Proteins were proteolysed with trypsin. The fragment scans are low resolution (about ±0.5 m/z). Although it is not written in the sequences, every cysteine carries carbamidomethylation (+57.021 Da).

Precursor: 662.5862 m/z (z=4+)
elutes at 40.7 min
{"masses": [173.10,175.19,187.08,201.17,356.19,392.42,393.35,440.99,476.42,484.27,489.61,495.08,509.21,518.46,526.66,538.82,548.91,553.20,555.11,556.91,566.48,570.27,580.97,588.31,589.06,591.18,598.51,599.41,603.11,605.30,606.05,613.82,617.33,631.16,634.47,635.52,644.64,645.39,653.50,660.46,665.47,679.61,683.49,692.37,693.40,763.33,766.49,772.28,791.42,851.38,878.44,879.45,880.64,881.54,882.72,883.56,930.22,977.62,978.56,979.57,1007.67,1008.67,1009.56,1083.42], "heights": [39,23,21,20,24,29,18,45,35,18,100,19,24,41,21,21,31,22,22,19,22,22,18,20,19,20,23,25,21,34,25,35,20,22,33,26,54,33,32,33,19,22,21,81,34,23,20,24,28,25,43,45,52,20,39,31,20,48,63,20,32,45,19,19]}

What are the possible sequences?
AFHTLLAEPGRPHDVQSVSETAER
Reliability: near certain
Competing matches: none

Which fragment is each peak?
175.19 y1
476.42 y4
605.30 y5
692.37 y6
791.42 y7
878.44 y8
679.61 y12++
556.91 y15+++
356.19 b3
570.27 b5
683.49 b6
772.28 b14++
978.56 b18++
588.31 y5-NH3
201.17 b2-H2O
665.47 b6-H2O
693.40 y6 13C

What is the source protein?
Death-inducer obliterator 1 (Dido1, Q8C9B9), residues 1392 to 1415.

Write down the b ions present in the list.
b3, b5, b6, b14 and b18.

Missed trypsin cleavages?
No missed cleavages.

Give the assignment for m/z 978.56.
It is b18++ at m/z 978.56: the first 18 residues (AFHTLLAEPGRPHDVQSV), charge 2+.